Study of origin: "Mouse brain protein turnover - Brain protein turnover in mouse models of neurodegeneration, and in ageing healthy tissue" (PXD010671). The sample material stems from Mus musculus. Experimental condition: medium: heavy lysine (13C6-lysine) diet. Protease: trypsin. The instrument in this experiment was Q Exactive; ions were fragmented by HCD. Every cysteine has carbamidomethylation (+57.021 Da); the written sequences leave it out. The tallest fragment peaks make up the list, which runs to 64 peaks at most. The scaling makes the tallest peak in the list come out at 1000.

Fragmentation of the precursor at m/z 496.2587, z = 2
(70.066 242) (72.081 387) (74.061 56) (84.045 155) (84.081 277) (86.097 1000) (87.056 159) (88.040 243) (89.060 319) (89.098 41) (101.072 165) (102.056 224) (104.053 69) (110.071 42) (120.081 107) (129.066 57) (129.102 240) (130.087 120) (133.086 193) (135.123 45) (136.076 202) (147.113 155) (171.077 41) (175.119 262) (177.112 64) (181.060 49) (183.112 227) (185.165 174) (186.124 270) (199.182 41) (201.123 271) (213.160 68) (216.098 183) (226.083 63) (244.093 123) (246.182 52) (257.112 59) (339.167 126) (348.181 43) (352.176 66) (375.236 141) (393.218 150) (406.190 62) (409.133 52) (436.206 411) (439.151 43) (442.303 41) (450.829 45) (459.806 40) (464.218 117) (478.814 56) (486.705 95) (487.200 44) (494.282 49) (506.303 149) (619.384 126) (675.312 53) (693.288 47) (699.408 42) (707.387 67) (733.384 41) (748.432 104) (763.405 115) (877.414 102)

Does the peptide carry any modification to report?
Yes; oxidation on M6.

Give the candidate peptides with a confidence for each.
- NEELIM[Oxidation]VK (99%)

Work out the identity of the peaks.
72.081 Imm-V; 84.045 Imm-E-H2O; 84.081 Imm-K-NH3; 86.097 Imm-L/I; 87.056 a1; 102.056 Imm-E; 104.053 Imm-M; 129.102 y1-H2O; 130.087 y1-NH3; 147.113 y1; 216.098 a2; 226.083 b2-H2O; 244.093 b2; 246.182 y2; 393.218 y3; 442.303 y4-CH4SO; 506.303 y4; 619.384 y5; 748.432 y6

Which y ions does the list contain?
y1, y2, y3, y4, y5 and y6.

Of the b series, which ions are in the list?
b2.